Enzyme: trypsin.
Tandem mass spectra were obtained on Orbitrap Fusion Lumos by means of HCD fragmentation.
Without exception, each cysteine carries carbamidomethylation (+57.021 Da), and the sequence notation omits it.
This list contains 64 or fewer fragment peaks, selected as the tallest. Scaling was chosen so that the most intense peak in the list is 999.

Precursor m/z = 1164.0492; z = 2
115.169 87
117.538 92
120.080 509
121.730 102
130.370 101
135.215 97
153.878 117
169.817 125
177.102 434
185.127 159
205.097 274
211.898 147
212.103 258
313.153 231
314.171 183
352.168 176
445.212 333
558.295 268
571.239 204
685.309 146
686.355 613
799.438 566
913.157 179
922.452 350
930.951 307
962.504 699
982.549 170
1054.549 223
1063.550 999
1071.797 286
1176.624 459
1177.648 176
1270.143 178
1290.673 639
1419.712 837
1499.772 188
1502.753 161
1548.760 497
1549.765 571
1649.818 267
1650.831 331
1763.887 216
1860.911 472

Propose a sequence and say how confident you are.
GFFDPNTEENLTYLQLMER[+10.0083]
Estimated confidence: 0.99

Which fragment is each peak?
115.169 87 ?
117.538 92 ?
120.080 509 imm. F
121.730 102 ?
130.370 101 ?
135.215 97 ?
153.878 117 ?
169.817 125 ?
177.102 434 a2
185.127 159 y1
205.097 274 b2
211.898 147 ?
212.103 258 internal PN
313.153 231 internal PNT
314.171 183 y2
352.168 176 b3
445.212 333 y3
558.295 268 y4
571.239 204 internal PNTEE
685.309 146 ?
686.355 613 y5
799.438 566 y6
913.157 179 ?
922.452 350 y15-NH3²⁺
930.951 307 y15²⁺
962.504 699 y7
982.549 170 ?
1054.549 223 ?
1063.550 999 y8
1071.797 286 ?
1176.624 459 y9
1177.648 176 ?
1270.143 178 ?
1290.673 639 y10
1419.712 837 y11
1499.772 188 ?
1502.753 161 ?
1548.760 497 y12
1549.765 571 y12+i
1649.818 267 y13
1650.831 331 y13+i
1763.887 216 ?
1860.911 472 y15